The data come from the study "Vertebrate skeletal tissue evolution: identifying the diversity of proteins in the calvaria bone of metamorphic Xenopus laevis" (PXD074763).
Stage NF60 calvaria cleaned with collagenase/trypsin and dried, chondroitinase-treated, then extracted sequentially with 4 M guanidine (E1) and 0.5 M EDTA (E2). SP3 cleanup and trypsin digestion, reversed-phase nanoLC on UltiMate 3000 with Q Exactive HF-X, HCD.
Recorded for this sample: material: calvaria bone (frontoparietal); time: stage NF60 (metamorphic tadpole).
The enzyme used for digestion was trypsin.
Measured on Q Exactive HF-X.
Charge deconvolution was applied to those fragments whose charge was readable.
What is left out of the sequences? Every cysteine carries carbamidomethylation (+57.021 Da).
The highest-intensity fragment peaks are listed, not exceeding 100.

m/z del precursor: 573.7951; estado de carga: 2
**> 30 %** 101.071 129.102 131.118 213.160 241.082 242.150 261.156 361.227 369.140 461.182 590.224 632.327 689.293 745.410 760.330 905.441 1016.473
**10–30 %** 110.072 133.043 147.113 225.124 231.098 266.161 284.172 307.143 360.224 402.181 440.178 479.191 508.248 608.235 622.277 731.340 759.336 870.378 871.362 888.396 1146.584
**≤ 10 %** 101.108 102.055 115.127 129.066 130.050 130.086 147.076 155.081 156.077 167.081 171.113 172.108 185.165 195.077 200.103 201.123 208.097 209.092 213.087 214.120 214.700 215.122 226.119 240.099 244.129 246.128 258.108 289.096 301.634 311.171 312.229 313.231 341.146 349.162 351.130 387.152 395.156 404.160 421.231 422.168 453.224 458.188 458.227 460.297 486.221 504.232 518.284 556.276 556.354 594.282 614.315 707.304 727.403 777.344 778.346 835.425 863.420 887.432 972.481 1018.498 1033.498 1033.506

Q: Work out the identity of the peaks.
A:
ion	m/z
y1	147.113
y2	284.172
y3	421.231
y4	518.284
y6	632.327
y7	745.410
y8	905.441
y8²⁺	453.224
y9	1033.498
b2	242.150
b3	402.181
b8	863.420
y1-H2O	129.102
y1-NH3	130.086
y2-H2O	266.161
y9-NH3	1016.473
b2-NH3	225.124
a8	835.425
p	1146.584
internal-GGPH	349.162
imm. Q	101.071
imm. K	101.108
imm. H	110.072
imm. C(cam)	133.043

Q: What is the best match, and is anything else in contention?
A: LQCLGGPHHK (high, 99%)